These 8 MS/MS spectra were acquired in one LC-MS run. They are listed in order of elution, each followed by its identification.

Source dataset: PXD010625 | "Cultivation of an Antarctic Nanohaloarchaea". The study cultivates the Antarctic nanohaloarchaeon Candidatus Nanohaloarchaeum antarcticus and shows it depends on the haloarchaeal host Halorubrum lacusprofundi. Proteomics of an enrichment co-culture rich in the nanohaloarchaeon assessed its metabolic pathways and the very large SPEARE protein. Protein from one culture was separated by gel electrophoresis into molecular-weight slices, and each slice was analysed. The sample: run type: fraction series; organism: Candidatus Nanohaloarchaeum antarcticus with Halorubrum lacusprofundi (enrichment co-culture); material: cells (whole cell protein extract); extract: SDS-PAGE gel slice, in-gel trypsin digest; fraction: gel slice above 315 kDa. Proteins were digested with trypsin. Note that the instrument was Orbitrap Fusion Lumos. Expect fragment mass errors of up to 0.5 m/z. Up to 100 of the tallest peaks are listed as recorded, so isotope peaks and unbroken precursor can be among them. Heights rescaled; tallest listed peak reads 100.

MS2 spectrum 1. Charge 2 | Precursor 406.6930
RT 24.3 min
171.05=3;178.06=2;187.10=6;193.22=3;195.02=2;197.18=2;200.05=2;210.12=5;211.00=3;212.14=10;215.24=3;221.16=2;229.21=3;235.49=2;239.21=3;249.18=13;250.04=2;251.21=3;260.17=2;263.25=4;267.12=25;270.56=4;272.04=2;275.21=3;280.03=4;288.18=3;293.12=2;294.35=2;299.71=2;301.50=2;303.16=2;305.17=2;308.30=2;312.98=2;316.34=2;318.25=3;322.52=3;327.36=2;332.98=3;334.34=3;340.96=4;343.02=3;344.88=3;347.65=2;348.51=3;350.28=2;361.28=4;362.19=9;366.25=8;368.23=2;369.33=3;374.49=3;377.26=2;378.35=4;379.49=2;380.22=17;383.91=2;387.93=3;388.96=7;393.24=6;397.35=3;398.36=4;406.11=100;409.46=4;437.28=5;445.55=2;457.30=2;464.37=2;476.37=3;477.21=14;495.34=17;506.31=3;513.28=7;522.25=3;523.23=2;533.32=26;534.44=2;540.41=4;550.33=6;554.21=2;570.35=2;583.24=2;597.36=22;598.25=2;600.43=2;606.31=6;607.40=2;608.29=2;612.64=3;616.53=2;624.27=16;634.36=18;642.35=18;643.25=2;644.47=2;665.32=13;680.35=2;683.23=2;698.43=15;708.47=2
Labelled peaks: y4+ 513.28 | y5+ 642.35 | b4+ 437.28 | b5+ 550.33 | b6+ 665.32 | y5+ isotope 643.25
Ranking:
- GIEHLDE (good)

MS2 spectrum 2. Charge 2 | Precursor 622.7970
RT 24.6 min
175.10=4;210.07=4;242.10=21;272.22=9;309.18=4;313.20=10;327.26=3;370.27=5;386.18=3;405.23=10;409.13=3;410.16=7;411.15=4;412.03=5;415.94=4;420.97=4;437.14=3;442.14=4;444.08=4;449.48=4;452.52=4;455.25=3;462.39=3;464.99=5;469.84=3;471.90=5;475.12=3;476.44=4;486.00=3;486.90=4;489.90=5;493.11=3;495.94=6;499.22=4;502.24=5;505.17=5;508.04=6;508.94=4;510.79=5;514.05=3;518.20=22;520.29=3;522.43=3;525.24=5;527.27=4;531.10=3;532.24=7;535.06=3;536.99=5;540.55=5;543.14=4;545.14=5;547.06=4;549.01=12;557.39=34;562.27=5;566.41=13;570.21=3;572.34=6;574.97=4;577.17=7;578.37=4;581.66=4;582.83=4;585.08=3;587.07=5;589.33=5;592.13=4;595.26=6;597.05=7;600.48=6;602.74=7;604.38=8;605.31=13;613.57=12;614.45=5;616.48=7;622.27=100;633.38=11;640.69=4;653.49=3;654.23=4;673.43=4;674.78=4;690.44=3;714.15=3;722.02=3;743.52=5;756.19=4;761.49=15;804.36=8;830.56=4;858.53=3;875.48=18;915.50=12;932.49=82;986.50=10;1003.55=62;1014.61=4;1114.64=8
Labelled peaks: y1+ 175.10 | y3+ 405.23 | y4+ 518.20 | y5+ 633.38 | y6+ 761.49 | y7+ 875.48 | y8+ 932.49 | y9+ 1003.55 | y10++ 566.41 | b2+ 242.10 | b3+ 313.20 | b4+ 370.27 | y8-NH3+ 915.50 | y9-NH3+ 986.50 | y10-NH3+ 1114.64 | y10-H2O++ 557.39 | b6-NH3+ 595.26
Ranking:
- [+42.0106]-AQAGNQDLTER (firm)

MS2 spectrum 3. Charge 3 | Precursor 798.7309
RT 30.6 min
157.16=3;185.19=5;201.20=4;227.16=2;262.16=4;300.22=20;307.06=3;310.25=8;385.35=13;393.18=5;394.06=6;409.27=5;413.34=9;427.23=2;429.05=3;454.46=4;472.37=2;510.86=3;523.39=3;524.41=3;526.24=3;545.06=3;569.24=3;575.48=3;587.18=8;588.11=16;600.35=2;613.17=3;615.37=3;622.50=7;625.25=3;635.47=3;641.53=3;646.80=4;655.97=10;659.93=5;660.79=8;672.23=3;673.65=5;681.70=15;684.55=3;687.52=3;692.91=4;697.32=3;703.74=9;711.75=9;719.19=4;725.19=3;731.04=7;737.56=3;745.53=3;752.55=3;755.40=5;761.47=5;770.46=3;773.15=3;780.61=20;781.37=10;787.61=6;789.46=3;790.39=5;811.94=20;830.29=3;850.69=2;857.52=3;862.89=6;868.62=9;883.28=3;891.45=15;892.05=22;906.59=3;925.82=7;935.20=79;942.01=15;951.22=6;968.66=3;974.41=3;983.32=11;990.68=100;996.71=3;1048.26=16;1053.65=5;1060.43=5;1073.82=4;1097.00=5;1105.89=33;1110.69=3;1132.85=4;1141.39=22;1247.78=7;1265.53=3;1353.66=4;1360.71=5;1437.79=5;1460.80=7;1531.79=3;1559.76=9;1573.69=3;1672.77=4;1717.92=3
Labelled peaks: y2+ 310.25 | y3+ 409.27 | y4+ 523.39 | y5+ 622.50 | y10+ 1265.53 | y12+ 1437.79 | y16++ 891.45 | y17++ 935.20 | y19++ 1048.26 | y20++ 1105.89 | y21++ 1141.39 | b2+ 185.19 | b3+ 300.22 | b4+ 413.34 | b5+ 526.24 | b9-H2O+ 868.62 | a2+ 157.16 | a4+ 385.35
Ranking:
- IADILSGESATAERENDVNVYK (firm)

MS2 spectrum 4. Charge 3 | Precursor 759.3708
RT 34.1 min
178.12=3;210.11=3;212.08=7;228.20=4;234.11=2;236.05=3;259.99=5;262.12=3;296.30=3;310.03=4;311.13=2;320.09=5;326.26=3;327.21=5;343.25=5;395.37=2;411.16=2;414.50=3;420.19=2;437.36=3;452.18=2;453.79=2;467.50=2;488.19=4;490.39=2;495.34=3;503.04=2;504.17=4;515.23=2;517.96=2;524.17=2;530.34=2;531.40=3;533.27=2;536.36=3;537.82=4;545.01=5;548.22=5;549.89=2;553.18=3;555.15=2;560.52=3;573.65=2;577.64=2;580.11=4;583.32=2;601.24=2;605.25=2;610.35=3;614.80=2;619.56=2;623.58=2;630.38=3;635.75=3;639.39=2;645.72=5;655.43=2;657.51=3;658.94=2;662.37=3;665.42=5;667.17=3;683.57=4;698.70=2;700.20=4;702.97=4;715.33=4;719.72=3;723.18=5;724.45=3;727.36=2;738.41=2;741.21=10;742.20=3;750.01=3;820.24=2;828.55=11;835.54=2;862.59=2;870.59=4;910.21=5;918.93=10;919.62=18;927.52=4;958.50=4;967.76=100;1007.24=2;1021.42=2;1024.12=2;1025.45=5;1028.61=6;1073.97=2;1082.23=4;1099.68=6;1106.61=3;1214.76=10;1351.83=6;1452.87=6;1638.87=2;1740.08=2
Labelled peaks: y3+ 437.36 | y4+ 536.36 | y5+ 665.42 | y6+ 828.55 | y7+ 927.52 | y8+ 1028.61 | y9+ 1099.68 | y10+ 1214.76 | y11+ 1351.83 | y12+ 1452.87 | y13+ 1638.87 | y13++ 820.24 | y14++ 870.59 | y15++ 918.93 | y16++ 967.76 | y18++ 1082.23 | b2+ 228.20 | b3+ 343.25 | b3-NH3+ 326.26
Ranking:
- LNDPPTWTHDATVYEVYVR (firm)

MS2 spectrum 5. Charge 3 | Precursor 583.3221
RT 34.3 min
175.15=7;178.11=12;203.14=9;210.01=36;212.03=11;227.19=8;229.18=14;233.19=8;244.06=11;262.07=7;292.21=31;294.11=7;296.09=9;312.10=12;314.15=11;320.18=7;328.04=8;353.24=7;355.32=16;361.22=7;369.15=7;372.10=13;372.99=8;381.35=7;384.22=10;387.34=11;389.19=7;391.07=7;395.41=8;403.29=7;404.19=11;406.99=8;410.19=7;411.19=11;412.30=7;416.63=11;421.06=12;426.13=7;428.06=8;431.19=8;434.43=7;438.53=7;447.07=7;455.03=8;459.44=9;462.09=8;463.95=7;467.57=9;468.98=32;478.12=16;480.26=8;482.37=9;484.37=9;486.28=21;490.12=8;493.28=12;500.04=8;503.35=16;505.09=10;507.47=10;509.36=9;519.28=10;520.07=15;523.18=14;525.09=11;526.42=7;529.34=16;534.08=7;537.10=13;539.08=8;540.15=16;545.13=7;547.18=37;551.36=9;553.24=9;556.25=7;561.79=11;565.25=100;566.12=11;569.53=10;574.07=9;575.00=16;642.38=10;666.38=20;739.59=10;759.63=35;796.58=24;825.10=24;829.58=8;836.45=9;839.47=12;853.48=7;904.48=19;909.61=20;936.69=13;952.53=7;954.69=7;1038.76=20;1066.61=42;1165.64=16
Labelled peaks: y1+ 175.15 | y3+ 387.34 | y4+ 486.28 | y5++ 292.21 | y7+ 739.59 | y8+ 796.58 | y9+ 909.61 | y10+ 1038.76 | y10++ 520.07 | y13+++ 468.98 | y14++ 759.63 | y15++ 825.10 | b7+ 839.47 | b8+ 952.53 | b10+ 1066.61 | b11+ 1165.64 | b5-NH3+ 556.25 | a2+ 203.14
Ranking:
- VMNDLHEIGGVPVVLR (firm)

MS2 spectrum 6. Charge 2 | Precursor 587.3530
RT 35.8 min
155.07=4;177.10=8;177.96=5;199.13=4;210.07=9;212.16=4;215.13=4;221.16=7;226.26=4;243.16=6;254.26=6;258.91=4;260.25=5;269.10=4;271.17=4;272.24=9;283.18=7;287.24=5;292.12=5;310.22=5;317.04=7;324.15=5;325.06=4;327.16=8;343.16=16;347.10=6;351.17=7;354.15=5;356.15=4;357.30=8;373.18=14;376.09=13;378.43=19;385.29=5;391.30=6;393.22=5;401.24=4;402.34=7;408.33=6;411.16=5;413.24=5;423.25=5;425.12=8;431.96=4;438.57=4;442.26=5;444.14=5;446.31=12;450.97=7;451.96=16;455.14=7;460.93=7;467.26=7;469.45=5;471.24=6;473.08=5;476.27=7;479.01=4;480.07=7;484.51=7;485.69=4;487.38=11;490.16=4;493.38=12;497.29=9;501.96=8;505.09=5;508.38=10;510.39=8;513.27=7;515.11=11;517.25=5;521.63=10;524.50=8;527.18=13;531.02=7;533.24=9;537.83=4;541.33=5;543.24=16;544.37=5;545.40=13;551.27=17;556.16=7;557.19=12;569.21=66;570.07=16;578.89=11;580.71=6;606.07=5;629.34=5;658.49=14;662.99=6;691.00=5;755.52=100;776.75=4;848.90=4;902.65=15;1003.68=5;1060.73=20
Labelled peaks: y4+ 446.31 | y5+ 545.40 | y6+ 658.49 | y7+ 755.52 | y7++ 378.43 | y8+ 902.65 | y8++ 451.96 | y9+ 1003.68 | y10+ 1060.73 | b3+ 272.24 | b6+ 629.34 | y9-H2O++ 493.38 | b3-H2O+ 254.26 | b4-H2O+ 401.24 | a4+ 391.30
Ranking:
- IGTFPLVVTAR (firm)

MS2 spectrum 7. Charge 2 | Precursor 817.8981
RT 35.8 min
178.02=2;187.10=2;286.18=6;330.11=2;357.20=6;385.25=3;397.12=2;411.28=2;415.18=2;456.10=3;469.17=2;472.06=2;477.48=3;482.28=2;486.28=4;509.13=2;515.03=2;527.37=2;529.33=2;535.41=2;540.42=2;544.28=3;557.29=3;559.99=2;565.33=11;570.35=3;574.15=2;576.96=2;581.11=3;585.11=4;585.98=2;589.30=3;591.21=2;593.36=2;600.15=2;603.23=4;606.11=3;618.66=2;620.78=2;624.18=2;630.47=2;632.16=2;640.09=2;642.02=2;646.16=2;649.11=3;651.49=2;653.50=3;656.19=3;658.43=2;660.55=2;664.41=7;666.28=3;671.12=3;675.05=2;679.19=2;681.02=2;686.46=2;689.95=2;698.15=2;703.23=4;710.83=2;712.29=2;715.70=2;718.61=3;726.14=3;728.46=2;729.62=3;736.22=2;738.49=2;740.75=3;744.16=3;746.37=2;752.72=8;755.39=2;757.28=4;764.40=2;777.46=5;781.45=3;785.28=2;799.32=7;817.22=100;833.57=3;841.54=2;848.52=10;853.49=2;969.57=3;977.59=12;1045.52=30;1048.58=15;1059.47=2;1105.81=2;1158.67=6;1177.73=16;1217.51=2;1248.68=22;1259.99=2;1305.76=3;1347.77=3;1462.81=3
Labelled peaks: y5+ 589.30 | y6+ 718.61 | y7+ 833.57 | y9+ 1045.52 | y10+ 1158.67 | y11+ 1305.76 | y11++ 653.50 | b3+ 330.11 | y2-H2O+ 286.18
Ranking:
- SLEFLPDDEALTER (good)

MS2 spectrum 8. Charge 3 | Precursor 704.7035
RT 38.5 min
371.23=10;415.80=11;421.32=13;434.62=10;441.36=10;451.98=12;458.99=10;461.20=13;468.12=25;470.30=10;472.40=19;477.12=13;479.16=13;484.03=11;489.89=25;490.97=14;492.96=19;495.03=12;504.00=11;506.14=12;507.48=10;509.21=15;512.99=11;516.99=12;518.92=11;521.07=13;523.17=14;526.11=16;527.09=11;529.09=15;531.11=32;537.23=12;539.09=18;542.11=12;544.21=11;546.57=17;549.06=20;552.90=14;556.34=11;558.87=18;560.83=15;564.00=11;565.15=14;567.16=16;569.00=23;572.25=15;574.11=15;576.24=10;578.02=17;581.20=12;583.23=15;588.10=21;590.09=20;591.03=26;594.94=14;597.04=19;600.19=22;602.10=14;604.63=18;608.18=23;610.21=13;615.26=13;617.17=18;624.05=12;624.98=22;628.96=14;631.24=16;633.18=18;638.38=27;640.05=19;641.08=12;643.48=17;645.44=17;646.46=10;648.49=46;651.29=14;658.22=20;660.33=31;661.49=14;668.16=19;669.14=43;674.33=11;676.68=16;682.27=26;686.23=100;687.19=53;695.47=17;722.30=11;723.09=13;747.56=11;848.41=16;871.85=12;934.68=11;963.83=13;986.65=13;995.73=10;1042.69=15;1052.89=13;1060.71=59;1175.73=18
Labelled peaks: y3+ 421.32 | y5+ 648.49 | y6+ 747.56 | y7+ 848.41 | y9+ 1060.71 | y9++ 531.11 | y10+ 1175.73 | b4+ 371.23 | b7+ 638.38
Ranking:
- GIAEPAVAEVDPDTVVQFVR (firm)